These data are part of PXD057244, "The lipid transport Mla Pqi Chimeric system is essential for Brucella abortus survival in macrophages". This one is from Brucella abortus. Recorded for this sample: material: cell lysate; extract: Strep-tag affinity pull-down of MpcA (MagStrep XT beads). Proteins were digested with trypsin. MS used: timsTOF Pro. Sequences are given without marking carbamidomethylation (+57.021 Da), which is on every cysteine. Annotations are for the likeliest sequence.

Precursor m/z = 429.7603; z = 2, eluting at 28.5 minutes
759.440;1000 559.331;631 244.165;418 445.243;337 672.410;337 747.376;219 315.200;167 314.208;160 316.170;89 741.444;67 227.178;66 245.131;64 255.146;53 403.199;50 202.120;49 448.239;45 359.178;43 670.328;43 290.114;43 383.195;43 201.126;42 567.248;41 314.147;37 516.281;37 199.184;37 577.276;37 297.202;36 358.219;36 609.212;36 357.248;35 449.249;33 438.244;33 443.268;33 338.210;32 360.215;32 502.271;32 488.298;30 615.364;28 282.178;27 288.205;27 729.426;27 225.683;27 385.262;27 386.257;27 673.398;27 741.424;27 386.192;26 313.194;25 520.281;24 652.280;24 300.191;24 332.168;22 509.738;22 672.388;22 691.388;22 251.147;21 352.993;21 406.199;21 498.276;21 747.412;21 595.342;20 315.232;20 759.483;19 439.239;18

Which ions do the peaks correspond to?
y2+ 244.17, y3+ 315.20, y5+ 559.33, y6+ 672.41, y7+ 759.44, b3+ 300.19, y7-H2O+ 741.42, b3-H2O+ 282.18, internal IM 245.13, internal SII 314.21, internal IMA 316.17

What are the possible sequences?
VSIIMAPK
Assignment confidence: 99%
Other contenders: none found

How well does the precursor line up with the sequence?
We calculate m/z 429.7595, so the error is +1.8 ppm.

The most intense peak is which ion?
The ion at m/z 759.440 is y7+, corresponding to the last 7 residues (SIIMAPK), charge 1+.

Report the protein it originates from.
Organic solvent tolerance-like N-terminal domain-containing protein (BruAb1_0152, Q57FM0), residues 185 to 192.